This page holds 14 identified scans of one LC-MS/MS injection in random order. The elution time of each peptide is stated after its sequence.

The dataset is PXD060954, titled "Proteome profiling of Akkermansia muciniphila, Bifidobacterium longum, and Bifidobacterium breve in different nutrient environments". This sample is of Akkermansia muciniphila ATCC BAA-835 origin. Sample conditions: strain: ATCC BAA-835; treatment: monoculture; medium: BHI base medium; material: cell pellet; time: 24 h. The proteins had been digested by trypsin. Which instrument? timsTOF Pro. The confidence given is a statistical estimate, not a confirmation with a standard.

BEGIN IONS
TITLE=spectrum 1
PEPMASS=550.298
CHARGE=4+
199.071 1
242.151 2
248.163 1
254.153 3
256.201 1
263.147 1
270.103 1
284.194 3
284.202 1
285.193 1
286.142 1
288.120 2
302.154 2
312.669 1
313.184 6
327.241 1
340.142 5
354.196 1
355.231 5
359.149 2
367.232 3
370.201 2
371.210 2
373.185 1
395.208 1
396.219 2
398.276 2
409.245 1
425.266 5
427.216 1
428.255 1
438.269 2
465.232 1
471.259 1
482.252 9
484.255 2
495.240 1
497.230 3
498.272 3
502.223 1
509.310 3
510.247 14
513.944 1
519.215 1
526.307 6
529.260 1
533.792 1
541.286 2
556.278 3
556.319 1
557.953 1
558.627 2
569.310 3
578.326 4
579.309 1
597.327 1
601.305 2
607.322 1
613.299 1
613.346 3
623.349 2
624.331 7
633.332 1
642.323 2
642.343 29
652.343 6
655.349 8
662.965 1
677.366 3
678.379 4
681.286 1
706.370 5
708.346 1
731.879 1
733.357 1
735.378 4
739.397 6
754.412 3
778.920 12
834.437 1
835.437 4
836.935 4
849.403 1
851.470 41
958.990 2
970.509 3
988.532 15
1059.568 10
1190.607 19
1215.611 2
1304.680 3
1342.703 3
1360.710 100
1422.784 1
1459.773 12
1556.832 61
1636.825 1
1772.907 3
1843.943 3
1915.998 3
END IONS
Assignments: 526.307 [y4], 655.349 [y5 +E], 754.412 [y6 +V], 851.470 [y7 +P], 988.532 [y8 +H], 1059.568 [y9 +A], 1190.607 [y10 +M], 652.343 [y11(2+) +I], 1360.710 [y12 +G], 1459.773 [y13 +V], 1556.832 [y14 +P], 778.920 [y14(2+)], 557.953 [y15(3+) +D], 1772.907 [y16 +T], 1843.943 [y17 +A], 284.194 [b3 +IGI], 355.231 [b4 +A], 642.343 [b7 +ATD], 739.397 [b8 +P], 836.935 [b17(2+)], 834.437 [y7-NH3], 970.509 [y8-H2O], 1342.703 [y12-H2O], 509.310 [b6-H2O], 624.331 [b7-H2O], 256.201 [a3], 242.151 [GIA internal], 288.120 [ATD internal], 302.154 [GIM internal], 313.184 [GIAA internal], 340.142 [MAH internal], 367.232 [PVGI internal], 427.216 [PVET internal], 498.272 [PVGIM internal], 569.310 [PVGIMA internal]
Assignment: IGIAATDPVGIMAHPVETIHR (0.99)
Elution time: 18.6 minutes

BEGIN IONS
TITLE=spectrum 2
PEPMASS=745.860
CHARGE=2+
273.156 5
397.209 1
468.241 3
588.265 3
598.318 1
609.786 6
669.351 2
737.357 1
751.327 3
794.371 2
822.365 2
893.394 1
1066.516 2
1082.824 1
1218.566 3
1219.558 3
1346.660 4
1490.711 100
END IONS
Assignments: 588.265 [y4], 751.327 [y5 +Y], 822.365 [y6 +A], 893.394 [y7 +A], 1218.566 [y10 +PID], 609.786 [y10(2+)], 1346.660 [y11 +K], 273.156 [b3 +SGK], 598.318 [b6 +PID], 669.351 [b7 +A], 1066.516 [b10 +AYY], 1490.711 [precursor], 397.209 [PIDA internal], 468.241 [PIDAA internal]
Assignment: SGKPIDAAYYYDK (0.99)
Elution time: 12.0 minutes

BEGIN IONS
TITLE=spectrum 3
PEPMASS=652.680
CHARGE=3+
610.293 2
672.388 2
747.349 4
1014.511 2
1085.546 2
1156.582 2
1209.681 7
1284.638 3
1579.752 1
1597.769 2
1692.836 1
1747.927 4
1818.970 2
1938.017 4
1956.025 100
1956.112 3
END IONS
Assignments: 672.388 [y6], 1209.681 [y12], 1747.927 [y17], 1818.970 [y18 +A], 610.293 [b6], 747.349 [b7 +H], 1014.511 [b10 +PGL], 1085.546 [b11 +A], 1156.582 [b12 +A], 1284.638 [b13 +Q], 1597.769 [b16 +PES], 1579.752 [b16-H2O], 1692.836 [b17-H2O], 1956.025 [precursor]
Assignment: HATQTAHPGLAAQPESIVK (0.99)
Elution time: 11.9 minutes

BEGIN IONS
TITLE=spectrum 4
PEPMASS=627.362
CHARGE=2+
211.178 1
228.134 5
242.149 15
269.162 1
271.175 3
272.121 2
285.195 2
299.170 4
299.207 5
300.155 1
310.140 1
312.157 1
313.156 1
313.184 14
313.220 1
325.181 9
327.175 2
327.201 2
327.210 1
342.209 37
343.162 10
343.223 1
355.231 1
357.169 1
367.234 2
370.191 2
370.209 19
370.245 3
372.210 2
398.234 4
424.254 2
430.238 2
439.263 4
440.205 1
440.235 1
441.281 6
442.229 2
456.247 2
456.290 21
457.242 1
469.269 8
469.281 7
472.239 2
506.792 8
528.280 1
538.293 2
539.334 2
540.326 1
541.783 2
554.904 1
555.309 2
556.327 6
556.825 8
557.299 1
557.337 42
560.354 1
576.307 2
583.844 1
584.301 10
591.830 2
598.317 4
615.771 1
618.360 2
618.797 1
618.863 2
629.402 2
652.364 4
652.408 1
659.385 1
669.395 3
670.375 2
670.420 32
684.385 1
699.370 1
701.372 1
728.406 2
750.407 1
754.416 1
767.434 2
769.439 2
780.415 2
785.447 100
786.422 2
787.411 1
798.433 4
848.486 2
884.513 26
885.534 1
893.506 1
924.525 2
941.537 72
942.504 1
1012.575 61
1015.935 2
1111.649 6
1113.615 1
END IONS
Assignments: 456.290 [y4], 557.337 [y5 +T], 670.420 [y6 +L], 785.447 [y7 +D], 884.513 [y8 +V], 941.537 [y9 +G], 1012.575 [y10 +A], 506.792 [y10(2+)], 1111.649 [y11 +V], 556.327 [y11(2+)], 242.149 [b3 +AAV], 313.184 [b4 +A], 370.209 [b5 +G], 469.281 [b6 +V], 584.301 [b7 +D], 798.433 [b9 +LT], 439.263 [y4-NH3], 539.334 [y5-H2O], 652.408 [y6-H2O], 327.201 [y6-NH3(2+)], 767.434 [y7-H2O], 780.415 [b9-H2O], 893.506 [b10-H2O], 441.281 [a6], 618.360 [precursor-H2O(2+)], 228.134 [VAG internal], 272.121 [GVD internal], 299.170 [AVAG internal], 343.162 [AGVD internal]
Assignment: AAVAGVDLTLPAR (0.99)
Elution time: 18.5 minutes

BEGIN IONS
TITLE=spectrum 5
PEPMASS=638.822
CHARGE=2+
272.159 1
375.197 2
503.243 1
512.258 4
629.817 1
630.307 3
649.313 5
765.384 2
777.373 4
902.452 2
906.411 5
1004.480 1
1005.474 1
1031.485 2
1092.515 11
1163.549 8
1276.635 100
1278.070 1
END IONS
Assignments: 375.197 [y3 +EAR], 512.258 [y4 +H], 649.313 [y5 +H], 777.373 [y6 +Q], 906.411 [y7 +E], 1005.474 [y8 +V], 503.243 [y8(2+)], 1092.515 [y9 +S], 1163.549 [y10 +A], 272.159 [b3 +IAS], 765.384 [b7], 902.452 [b8 +H], 1031.485 [b9 +E], 629.817 [precursor-H2O(2+)], 630.307 [precursor-NH3(2+)], 1276.635 [precursor]
Assignment: IASVEQHHEAR (0.99)
Elution time: 6.2 minutes

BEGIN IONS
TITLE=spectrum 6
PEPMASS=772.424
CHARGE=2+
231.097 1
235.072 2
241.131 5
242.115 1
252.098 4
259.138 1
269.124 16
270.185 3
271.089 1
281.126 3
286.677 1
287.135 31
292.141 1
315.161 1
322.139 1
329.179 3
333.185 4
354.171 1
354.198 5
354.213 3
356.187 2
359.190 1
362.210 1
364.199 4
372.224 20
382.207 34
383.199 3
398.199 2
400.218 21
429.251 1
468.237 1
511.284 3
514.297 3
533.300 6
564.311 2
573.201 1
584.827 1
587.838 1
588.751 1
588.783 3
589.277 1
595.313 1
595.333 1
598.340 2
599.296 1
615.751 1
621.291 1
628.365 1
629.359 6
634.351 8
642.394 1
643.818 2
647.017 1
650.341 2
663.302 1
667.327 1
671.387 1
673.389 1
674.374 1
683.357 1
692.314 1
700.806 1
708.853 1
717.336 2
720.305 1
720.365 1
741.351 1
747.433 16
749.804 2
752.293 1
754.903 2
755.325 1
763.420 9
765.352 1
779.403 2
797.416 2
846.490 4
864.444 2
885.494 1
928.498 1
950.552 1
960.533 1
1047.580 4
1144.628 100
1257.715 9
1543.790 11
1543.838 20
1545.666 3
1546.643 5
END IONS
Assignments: 333.185 [y3 +SAR], 533.300 [y5 +SI], 634.351 [y6 +T], 747.433 [y7 +L], 846.490 [y8 +V], 960.533 [y9 +N], 1047.580 [y10 +S], 1144.628 [y11 +P], 1257.715 [y12 +I], 629.359 [y12(2+)], 287.135 [b3 +ANT], 400.218 [b4 +I], 797.416 [b8], 429.251 [y4-NH3], 564.311 [y11-NH3(2+)], 269.124 [b3-H2O], 382.207 [b4-H2O], 383.199 [b4-NH3], 779.403 [b8-H2O], 259.138 [a3], 372.224 [a4], 763.420 [precursor-H2O(2+)], 1543.838 [precursor], 329.179 [NTI internal], 359.190 [SISA internal], 398.199 [PSNV internal], 511.284 [PSNVL internal]
Assignment: ANTIPSNVLTSISAR (0.99)
Elution time: 19.1 minutes

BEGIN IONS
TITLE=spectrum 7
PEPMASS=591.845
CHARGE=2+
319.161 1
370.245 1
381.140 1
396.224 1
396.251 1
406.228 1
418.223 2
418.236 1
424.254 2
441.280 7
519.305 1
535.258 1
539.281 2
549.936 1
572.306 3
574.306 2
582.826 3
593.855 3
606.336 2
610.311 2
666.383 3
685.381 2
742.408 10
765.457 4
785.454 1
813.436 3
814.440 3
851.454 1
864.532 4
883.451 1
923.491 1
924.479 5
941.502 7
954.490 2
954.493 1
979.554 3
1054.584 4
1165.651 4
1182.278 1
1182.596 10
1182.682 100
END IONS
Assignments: 319.161 [y3 +DGK], 418.236 [y4 +V], 742.408 [y7 +PQV], 813.436 [y8 +A], 941.502 [y9 +Q], 1054.584 [y10 +I], 370.245 [b3 +KIQ], 441.280 [b4 +A], 666.383 [b6 +PQ], 765.457 [b7 +V], 864.532 [b8 +V], 979.554 [b9 +D], 923.491 [y9-H2O], 924.479 [y9-NH3], 424.254 [b4-NH3], 1182.682 [precursor], 396.224 [APQV internal], 539.281 [PQVVD internal], 814.440 [y8 13C]
Assignment: KIQAPQVVDGK (0.99)
Elution time: 10.5 minutes

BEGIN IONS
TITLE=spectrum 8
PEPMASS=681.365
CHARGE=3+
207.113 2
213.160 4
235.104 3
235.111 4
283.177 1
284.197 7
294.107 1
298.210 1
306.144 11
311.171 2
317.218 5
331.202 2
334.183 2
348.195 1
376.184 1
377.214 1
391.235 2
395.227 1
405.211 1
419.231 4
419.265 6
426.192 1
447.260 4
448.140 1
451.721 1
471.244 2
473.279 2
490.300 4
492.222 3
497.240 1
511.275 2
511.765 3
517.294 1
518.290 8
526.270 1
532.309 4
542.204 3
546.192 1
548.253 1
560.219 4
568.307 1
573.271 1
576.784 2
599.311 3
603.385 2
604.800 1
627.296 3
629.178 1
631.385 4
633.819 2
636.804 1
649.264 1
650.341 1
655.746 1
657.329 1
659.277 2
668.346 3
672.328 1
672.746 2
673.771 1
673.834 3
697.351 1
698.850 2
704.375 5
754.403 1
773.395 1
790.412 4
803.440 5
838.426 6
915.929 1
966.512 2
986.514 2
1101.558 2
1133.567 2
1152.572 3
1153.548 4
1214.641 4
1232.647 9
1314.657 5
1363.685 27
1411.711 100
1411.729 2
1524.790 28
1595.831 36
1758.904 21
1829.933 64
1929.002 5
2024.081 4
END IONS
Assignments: 317.218 [y3 +LGK], 986.514 [y9], 1101.558 [y10 +D], 1314.657 [y12 +NV], 1411.711 [y13 +P], 1524.790 [y14 +L], 1595.831 [y15 +A], 1758.904 [y16 +Y], 1829.933 [y17 +A], 1929.002 [y18 +V], 213.160 [b2 +LV], 284.197 [b3 +A], 447.260 [b4 +Y], 518.290 [b5 +A], 631.385 [b6 +L], 697.351 [y13-H2O(2+)], 754.403 [y14-NH3(2+)], 419.265 [a4], 490.300 [a5], 603.385 [a6], 306.144 [AYA internal], 311.171 [PNV internal], 405.211 [VAYA internal], 419.231 [AYAL internal]
Assignment: LVAYALPNVDATRPEDLGK (0.99)
Likely also present: EDSDIVLVGEMR (2+, m/z 681.83): 492.222 [y4], 560.219 [b5], 704.375 [y6], 803.440 [y7]
Elution time: 18.0 minutes

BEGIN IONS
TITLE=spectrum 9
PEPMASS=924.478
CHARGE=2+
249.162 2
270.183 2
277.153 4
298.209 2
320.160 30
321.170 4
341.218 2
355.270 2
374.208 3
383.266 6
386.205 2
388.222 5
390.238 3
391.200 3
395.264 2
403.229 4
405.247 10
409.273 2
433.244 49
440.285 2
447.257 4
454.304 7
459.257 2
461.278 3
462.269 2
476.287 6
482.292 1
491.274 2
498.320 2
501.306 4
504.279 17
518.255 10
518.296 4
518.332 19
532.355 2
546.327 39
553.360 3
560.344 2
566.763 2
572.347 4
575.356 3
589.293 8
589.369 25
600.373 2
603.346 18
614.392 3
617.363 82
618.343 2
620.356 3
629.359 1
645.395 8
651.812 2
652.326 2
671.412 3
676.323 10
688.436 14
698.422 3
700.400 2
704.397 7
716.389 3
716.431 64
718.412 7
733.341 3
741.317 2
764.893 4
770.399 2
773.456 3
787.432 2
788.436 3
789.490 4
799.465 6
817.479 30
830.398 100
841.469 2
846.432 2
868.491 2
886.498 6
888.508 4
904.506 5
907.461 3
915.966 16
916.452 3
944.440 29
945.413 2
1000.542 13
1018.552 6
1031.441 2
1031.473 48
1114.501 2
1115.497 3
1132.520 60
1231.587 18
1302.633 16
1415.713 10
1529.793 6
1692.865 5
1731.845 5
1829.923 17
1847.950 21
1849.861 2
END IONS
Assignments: 403.229 [y3 +VER], 518.255 [y4 +D], 589.293 [y5 +A], 676.323 [y6 +S], 733.341 [y7 +G], 830.398 [y8 +P], 944.440 [y9 +N], 1031.473 [y10 +S], 1132.520 [y11 +T], 566.763 [y11(2+)], 1231.587 [y12 +V], 1302.633 [y13 +A], 651.812 [y13(2+)], 1415.713 [y14 +L], 764.893 [y15(2+) +L], 846.432 [y16(2+) +Y], 320.160 [b3 +GVY], 433.244 [b4 +L], 546.327 [b5 +L], 617.363 [b6 +A], 716.431 [b7 +V], 817.479 [b8 +T], 904.506 [b9 +S], 1018.552 [b10 +N], 386.205 [y3-NH3], 1114.501 [y11-H2O], 1115.497 [y11-NH3], 698.422 [b7-H2O], 799.465 [b8-H2O], 886.498 [b9-H2O], 1000.542 [b10-H2O], 405.247 [a4], 518.332 [a5], 589.369 [a6], 688.436 [a7], 789.490 [a8], 915.966 [precursor-NH3(2+)], 1847.950 [precursor], 277.153 [YL internal], 298.209 [LLA internal], 390.238 [YLL internal], 461.278 [YLLA internal]
Assignment: GVYLLAVTSNPGSADVER (0.99)
Elution time: 19.5 minutes

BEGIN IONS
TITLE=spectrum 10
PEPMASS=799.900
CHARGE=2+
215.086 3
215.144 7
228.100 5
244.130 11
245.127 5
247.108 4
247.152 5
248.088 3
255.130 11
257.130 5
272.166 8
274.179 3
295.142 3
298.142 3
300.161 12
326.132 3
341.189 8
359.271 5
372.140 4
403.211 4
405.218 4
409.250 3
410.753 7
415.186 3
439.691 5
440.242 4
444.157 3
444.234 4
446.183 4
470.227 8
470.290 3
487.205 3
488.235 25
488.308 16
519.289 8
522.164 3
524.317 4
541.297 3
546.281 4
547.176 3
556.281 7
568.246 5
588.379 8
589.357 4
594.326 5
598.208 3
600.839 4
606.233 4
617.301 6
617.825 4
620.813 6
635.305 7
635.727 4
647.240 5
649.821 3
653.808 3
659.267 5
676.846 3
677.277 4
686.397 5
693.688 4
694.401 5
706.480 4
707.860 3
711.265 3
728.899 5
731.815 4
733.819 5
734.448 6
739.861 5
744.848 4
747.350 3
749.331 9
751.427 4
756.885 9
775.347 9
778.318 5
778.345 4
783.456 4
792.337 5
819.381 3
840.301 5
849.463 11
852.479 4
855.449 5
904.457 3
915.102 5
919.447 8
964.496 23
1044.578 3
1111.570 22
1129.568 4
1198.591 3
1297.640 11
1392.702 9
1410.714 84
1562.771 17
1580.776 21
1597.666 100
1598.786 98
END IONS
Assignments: 359.271 [y3 +LVK], 488.308 [y4 +E], 734.448 [y6 +FV], 849.463 [y7 +D], 964.496 [y8 +D], 1111.570 [y9 +F], 556.281 [y9(2+)], 620.813 [y10(2+) +E], 1297.640 [y11 +G], 1410.714 [y12 +L], 488.235 [b5], 635.305 [b6 +F], 470.290 [y4-H2O], 1392.702 [y12-H2O], 341.189 [b4-H2O], 470.227 [b5-H2O], 617.301 [b6-H2O], 274.179 [a3], 1598.786 [precursor]
Assignment: STLGEFDDFVELVK (0.99)
Elution time: 24.9 minutes

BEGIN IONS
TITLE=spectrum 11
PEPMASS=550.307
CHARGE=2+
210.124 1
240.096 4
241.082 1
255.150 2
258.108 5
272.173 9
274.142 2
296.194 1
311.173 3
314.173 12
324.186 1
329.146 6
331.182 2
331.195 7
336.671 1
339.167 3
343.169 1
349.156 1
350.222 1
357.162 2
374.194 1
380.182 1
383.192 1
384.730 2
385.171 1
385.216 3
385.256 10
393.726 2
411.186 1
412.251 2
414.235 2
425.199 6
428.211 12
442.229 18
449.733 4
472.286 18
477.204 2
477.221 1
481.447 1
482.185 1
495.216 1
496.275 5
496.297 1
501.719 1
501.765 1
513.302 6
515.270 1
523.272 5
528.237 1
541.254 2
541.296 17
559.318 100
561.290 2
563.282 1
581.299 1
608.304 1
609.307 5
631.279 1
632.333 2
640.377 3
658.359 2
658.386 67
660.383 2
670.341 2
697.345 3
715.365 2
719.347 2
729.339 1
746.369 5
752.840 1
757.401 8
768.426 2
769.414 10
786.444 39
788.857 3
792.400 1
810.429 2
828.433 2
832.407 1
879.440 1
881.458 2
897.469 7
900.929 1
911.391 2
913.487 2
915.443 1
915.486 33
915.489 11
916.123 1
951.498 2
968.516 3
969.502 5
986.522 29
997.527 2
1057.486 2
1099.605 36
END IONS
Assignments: 272.173 [y2 +PR], 385.256 [y3 +I], 472.286 [y4 +S], 559.318 [y5 +S], 658.386 [y6 +V], 786.444 [y7 +Q], 393.726 [y7(2+)], 915.489 [y8 +E], 986.522 [y9 +A], 314.173 [b3 +IAE], 442.229 [b4 +Q], 541.296 [b5 +V], 715.365 [b7 +SS], 640.377 [y6-H2O], 769.414 [y7-NH3], 385.216 [y7-NH3(2+)], 897.469 [y8-H2O], 449.733 [y8-NH3(2+)], 968.516 [y9-H2O], 969.502 [y9-NH3], 425.199 [b4-NH3], 697.345 [b7-H2O], 810.429 [b8-H2O], 414.235 [a4], 513.302 [a5], 1099.605 [precursor], 240.096 [EQ-H2O internal], 258.108 [EQ internal], 329.146 [AEQ internal], 428.211 [AEQV internal]
Assignment: IAEQVSSIPR (0.99)
Elution time: 12.0 minutes

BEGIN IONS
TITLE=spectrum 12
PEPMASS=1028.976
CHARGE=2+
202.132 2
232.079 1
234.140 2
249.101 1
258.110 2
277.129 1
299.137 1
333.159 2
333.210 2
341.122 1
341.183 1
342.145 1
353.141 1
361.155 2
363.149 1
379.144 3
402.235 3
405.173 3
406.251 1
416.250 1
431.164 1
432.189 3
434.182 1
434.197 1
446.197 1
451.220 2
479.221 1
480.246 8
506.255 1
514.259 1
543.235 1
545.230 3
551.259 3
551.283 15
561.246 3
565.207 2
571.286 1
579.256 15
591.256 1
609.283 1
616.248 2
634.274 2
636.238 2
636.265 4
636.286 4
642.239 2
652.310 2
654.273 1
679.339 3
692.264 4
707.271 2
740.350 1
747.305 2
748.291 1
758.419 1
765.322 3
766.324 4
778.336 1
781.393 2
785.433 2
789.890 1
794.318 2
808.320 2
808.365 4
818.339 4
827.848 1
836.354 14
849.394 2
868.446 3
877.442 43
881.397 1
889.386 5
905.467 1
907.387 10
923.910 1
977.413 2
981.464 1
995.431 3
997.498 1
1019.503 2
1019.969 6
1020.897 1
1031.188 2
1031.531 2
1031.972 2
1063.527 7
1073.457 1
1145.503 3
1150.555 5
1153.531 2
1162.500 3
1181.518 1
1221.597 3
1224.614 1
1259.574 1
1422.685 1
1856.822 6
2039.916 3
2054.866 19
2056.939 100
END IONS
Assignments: 234.140 [y2 +SK], 333.210 [y3 +V], 480.246 [y4 +M[Oxidation]], 551.283 [y5 +A], 679.339 [y6 +Q], 877.442 [y8 +PT], 1063.527 [y9 +W], 1150.555 [y10 +S], 1221.597 [y11 +A], 1856.822 [y17], 361.155 [b3 +TVC[Carbamidomethyl]], 432.189 [b4 +A], 579.256 [b5 +F], 636.286 [b6 +G], 765.322 [b7 +E], 836.354 [b8 +A], 907.387 [b9 +A], 416.250 [y4-CH4SO], 561.246 [b5-H2O], 747.305 [b7-H2O], 818.339 [b8-H2O], 889.386 [b9-H2O], 1162.500 [b11-H2O], 333.159 [a3], 551.259 [a5], 808.365 [a8], 1019.969 [precursor-H2O(2+)], 2056.939 [precursor], 379.144 [C[Carbamidomethyl]AF internal], 405.173 [AFGE internal]
Assignment: TVC[Carbamidomethyl]AFGEAASWPTQAM[Oxidation]VSK (0.99)
Elution time: 18.1 minutes

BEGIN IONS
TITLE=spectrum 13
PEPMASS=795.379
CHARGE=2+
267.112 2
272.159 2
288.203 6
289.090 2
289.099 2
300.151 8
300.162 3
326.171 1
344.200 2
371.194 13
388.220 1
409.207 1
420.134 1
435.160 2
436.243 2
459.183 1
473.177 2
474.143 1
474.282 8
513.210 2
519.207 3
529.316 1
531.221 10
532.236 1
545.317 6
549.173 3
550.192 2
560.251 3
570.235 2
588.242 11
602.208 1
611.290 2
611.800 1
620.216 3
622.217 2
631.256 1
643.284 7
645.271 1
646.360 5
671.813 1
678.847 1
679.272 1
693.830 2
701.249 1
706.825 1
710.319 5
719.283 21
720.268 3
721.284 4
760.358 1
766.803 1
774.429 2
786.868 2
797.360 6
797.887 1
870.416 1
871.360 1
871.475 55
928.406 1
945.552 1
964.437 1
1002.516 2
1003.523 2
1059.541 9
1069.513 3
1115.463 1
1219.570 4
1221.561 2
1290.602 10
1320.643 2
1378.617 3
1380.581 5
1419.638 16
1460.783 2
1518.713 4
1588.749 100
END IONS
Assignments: 288.203 [y2 +LR], 474.282 [y3 +W], 545.317 [y4 +A], 646.360 [y5 +T], 774.429 [y6 +Q], 871.475 [y7 +P], 436.243 [y7(2+)], 1002.516 [y8 +M], 1059.541 [y9 +G], 1219.570 [y10 +C[Carbamidomethyl]], 1290.602 [y11 +A], 1419.638 [y12 +E], 710.319 [y12(2+)], 1518.713 [y13 +V], 300.151 [b3 +AVE], 371.194 [b4 +A], 531.221 [b5 +C[Carbamidomethyl]], 588.242 [b6 +G], 719.283 [b7 +M], 513.210 [b5-H2O], 570.235 [b6-H2O], 272.159 [a3], 560.251 [a6], 786.868 [precursor-NH3(2+)], 420.134 [AC[Carbamidomethyl]GM internal], 1003.523 [y8 13C]
Assignment: AVEAC[Carbamidomethyl]GMPQTAWLR (0.99)
Elution time: 18.5 minutes

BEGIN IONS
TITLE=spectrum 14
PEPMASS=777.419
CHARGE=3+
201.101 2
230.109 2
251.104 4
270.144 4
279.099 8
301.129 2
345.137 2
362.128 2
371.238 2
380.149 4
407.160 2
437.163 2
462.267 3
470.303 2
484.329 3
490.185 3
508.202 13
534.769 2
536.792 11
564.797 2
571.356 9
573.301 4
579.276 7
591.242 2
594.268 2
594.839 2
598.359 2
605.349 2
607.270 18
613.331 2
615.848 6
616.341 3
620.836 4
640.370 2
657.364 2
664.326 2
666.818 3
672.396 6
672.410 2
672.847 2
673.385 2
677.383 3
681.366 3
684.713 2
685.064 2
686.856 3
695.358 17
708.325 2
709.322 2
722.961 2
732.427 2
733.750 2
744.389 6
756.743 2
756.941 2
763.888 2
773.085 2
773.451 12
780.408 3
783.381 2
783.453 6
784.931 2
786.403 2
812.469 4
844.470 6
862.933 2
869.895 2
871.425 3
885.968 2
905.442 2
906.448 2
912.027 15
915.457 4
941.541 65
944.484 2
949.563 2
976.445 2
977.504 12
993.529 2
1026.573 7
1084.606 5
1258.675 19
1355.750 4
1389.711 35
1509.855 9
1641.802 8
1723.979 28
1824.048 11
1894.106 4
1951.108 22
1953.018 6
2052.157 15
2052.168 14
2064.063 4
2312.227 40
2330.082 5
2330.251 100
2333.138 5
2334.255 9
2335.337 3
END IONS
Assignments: 371.238 [y3 +PVR], 484.329 [y4 +L], 571.356 [y5 +S], 672.410 [y6 +T], 773.451 [y7 +T], 941.541 [y9 +PA], 536.792 [y10(2+) +M], 677.383 [y13(2+) +PAI], 1509.855 [y14 +R], 1723.979 [y16 +TL], 912.027 [y17(2+) +V], 1894.106 [y18 +A], 1951.108 [y19 +G], 2052.168 [y20 +T], 1026.573 [y20(2+)], 279.099 [b2 +YD], 380.149 [b3 +T], 437.163 [b4 +G], 508.202 [b5 +A], 607.270 [b6 +V], 708.325 [b7 +T], 977.504 [b9 +LR], 573.301 [b11(2+) +PA], 1258.675 [b12 +I], 1389.711 [b13 +M], 695.358 [b13(2+)], 462.267 [y9-H2O(2+)], 362.128 [b3-H2O], 490.185 [b5-H2O], 564.797 [b11-NH3(2+)], 620.836 [b12-H2O(2+)], 686.856 [b13-NH3(2+)], 1641.802 [b16-NH3], 915.457 [b18-NH3(2+)], 251.104 [a2], 579.276 [a6], 2330.251 [precursor], 270.144 [PAT internal]
Assignment: YDTGAVTLRPAIMPATTSLPVR (0.99)
Elution time: 20.1 minutes